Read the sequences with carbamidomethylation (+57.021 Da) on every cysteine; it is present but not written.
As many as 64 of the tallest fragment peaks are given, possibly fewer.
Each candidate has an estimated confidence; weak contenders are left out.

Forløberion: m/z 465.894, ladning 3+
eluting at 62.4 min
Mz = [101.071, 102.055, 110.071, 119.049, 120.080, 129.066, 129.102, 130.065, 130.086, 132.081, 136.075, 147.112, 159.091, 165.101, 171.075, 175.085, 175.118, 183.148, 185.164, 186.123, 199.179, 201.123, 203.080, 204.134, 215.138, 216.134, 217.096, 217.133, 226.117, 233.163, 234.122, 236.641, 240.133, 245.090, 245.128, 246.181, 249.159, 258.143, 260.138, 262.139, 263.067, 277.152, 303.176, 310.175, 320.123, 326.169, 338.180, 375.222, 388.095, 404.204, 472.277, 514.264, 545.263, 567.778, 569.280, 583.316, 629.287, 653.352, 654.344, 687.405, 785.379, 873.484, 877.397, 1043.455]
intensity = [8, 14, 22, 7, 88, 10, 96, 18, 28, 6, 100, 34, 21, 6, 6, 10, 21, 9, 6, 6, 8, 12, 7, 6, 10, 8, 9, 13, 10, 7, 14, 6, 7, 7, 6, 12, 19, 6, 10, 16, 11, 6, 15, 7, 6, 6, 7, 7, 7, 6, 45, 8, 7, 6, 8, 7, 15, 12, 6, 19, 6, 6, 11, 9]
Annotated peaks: y1 +K at 147.11, y2 +D at 262.14, y3 +L at 375.22, y4 +P at 472.28, y4++ at 236.64, y6 +SK at 687.41, y7 +W at 873.48, b9++ at 567.78, y1-H2O at 129.10, y1-NH3 at 130.09, b2-NH3 at 245.09, a2 at 234.12, internal-PLD at 326.17, imm(F) at 120.08, imm(W) at 159.09
Top hit: NFCTWSKPLDK
Conf.: 0.99
Alternative assignments: none
Modified residues: only the fixed ones
Chemical formula: C63H94N16O18S
Calculated mass: 1394.6653 Da
Intensity explained: 42%
Bond coverage: 6 of 10
Neutral mass: 1394.660 Da

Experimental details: Derived from Mytilus edulis. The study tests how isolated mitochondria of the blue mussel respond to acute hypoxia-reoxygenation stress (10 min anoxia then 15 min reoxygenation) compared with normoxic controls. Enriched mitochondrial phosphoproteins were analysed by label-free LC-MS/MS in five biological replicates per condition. Sample conditions: material: digestive gland mitochondria; extract: phosphoprotein enrichment; treatment: normoxic control. Digestion: trypsin. Mass spectrometer used: Q Exactive.